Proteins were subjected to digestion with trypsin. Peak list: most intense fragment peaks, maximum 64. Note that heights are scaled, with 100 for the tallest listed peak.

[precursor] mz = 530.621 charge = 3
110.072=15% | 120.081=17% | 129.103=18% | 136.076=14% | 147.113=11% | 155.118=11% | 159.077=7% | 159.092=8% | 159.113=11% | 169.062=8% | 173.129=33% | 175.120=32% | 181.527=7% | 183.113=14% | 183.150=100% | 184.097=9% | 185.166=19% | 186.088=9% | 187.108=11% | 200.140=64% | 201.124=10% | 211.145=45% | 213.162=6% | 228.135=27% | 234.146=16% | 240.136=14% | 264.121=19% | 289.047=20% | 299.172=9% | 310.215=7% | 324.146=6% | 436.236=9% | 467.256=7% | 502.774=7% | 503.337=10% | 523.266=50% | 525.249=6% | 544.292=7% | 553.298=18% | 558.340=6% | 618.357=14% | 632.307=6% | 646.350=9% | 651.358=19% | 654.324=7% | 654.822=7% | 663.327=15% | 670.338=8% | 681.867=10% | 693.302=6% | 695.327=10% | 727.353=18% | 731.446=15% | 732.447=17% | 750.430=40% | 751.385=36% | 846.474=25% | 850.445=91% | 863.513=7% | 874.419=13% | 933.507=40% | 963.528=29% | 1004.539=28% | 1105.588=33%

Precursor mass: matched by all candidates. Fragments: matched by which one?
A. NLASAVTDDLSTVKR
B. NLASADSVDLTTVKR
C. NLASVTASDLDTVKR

C, that is, NLASVTASDLDTVKR. How many b and y ions does each candidate match? 8 for A, 6 for B and 15 for C.

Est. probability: 0.99
Peak assignments:
175.12 y1
200.14 a2
228.14 b2
299.17 b3
467.26 y8^2+
502.77 y9^2+
503.34 y4
544.29 y10-H2O^2+
553.30 y10^2+
618.36 y5
646.35 y12^2+
681.87 y13^2+
731.45 y6
846.47 y7
933.51 y8
1004.54 y9
1105.59 y10